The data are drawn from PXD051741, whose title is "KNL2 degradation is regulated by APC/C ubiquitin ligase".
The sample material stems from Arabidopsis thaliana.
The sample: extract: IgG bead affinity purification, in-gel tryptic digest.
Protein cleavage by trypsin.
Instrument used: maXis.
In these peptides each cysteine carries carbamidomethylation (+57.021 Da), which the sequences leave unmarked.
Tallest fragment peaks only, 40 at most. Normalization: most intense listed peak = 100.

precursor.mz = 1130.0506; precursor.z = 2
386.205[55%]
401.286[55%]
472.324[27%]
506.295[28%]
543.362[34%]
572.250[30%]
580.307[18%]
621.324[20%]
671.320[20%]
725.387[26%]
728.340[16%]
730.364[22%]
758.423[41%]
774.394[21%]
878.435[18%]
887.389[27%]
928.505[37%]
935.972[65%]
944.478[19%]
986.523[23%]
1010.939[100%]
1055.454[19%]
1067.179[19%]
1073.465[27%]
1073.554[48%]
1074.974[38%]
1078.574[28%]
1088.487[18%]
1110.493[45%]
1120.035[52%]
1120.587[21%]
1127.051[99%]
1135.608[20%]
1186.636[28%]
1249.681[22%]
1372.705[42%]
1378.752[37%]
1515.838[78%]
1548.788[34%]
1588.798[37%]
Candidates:
1. [+42.0106]-LQQCVTDGELSDDNVAALLR (confidence 0.35)
2. another sequence or form (confidence 0.65)
Neutral mass: 2258.087 Da
Identified fragments: y3 = 401.29, y4 = 472.32, y5 = 543.36, b4 = 572.25, b5 = 671.32, b7 = 887.39, y9 = 986.52, b9-H2O = 1055.45, b9 = 1073.47, y10 = 1073.55, y11 = 1186.64, y13 = 1372.71, y15 = 1588.80